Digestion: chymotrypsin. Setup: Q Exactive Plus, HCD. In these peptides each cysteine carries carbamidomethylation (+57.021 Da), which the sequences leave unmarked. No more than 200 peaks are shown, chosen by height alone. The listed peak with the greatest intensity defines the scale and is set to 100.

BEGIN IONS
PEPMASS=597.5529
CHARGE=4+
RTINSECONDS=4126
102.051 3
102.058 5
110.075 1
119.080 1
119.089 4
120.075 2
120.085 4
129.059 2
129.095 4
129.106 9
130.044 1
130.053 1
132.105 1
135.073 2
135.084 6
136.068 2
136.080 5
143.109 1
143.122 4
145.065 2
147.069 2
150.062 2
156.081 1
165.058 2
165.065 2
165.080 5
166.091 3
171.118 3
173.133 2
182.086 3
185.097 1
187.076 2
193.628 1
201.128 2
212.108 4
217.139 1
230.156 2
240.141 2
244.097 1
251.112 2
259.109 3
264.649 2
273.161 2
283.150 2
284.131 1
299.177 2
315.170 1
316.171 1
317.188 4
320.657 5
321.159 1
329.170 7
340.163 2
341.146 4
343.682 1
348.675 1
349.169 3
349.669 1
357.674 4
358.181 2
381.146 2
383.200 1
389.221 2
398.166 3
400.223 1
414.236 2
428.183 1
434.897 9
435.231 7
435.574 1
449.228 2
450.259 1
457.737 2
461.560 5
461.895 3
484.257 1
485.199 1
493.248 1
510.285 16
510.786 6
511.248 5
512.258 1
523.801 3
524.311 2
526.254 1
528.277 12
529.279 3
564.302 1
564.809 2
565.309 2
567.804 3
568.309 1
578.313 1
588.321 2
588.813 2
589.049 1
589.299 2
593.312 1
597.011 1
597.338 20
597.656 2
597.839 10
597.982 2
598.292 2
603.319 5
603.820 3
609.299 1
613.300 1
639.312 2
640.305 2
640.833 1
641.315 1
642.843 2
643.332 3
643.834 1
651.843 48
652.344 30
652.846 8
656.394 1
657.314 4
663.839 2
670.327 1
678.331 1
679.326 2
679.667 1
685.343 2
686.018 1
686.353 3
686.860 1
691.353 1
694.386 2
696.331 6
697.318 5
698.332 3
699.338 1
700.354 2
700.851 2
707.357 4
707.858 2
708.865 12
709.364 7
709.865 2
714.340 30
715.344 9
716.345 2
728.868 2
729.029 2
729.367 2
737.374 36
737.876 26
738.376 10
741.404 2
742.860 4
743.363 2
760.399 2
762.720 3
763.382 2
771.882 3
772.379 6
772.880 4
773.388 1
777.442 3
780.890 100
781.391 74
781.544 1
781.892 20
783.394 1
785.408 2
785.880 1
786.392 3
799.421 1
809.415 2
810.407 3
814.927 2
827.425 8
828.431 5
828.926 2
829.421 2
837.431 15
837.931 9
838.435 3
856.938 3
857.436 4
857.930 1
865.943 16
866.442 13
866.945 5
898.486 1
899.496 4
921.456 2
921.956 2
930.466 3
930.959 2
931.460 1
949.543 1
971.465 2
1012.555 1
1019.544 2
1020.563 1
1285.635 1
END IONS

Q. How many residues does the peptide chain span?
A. 22 residues.

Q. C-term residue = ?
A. F, that is, phenylalanine.

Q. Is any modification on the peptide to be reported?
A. None to report.

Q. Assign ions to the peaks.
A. 777.442 = y6 | 389.221 = y6^2 | 510.285 = y8^2 +LE | 567.804 = y9^2 +D | 603.319 = y10^2 +A | 651.843 = y11^2 +P | 434.897 = y11^3 | 708.865 = y12^2 +N | 737.374 = y13^2 +G | 780.890 = y14^2 +S | 837.431 = y15^2 +L | 865.943 = y16^2 +G | 930.466 = y17^2 +E | 414.236 = b4 | 528.277 = b5 +N | 657.314 = b6 +E | 714.340 = b7 +G | 357.674 = b7^2 | 827.425 = b8 +L | 642.843 = y11-H2O^2 | 643.332 = y11-NH3^2 | 700.354 = y12-NH3^2 | 728.868 = y13-NH3^2 | 771.882 = y14-H2O^2 | 772.379 = y14-NH3^2 | 856.938 = y16-H2O^2 | 857.436 = y16-NH3^2 | 921.456 = y17-H2O^2 | 511.248 = b5-NH3 | 639.312 = b6-H2O | 696.331 = b7-H2O | 697.318 = b7-NH3 | 809.415 = b8-H2O | 340.163 = internal GNPA | 341.146 = internal PNE | 398.166 = internal PNEG | 526.254 = internal PADLE | 435.231 = y11^3 M+1 | 510.786 = y8^2 M+1 | 529.279 = b5 M+1 | 568.309 = y9^2 M+1 | 603.820 = y10^2 M+1 | 643.834 = y11-NH3^2 M+1 | 652.344 = y11^2 M+1 | 652.846 = y11^2 M+2 | 700.851 = y12-NH3^2 M+1 | 709.364 = y12^2 M+1 | 709.865 = y12^2 M+2 | 715.344 = b7 M+1 | 716.345 = b7 M+2 | 729.367 = y13-NH3^2 M+1 | 737.876 = y13^2 M+1 | 738.376 = y13^2 M+2 | 772.880 = y14-NH3^2 M+1 | 773.388 = y14-NH3^2 M+2 | 781.391 = y14^2 M+1 | 781.892 = y14^2 M+2 | 828.431 = b8 M+1 | 837.931 = y15^2 M+1 | 838.435 = y15^2 M+2 | 857.930 = y16-NH3^2 M+1 | 866.442 = y16^2 M+1 | 866.945 = y16^2 M+2 | 921.956 = y17-H2O^2 M+1 | 930.959 = y17^2 M+1 | 931.460 = y17^2 M+2

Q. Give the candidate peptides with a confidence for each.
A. KTSPNEGLSGNPADLERREAVF
Chance of being right: 0.99

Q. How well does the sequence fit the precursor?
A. Using the theoretical m/z of 597.5542, one obtains an error of -2.2 ppm.

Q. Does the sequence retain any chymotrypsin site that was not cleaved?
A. The chain stayed uncut after L8 and L15, which makes 2.

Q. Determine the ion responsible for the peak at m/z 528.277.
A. At m/z 528.277: b5, corresponding to the first 5 residues (KTSPN), charge 1+.

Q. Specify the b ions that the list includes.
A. b4, b5, b6, b7 and b8.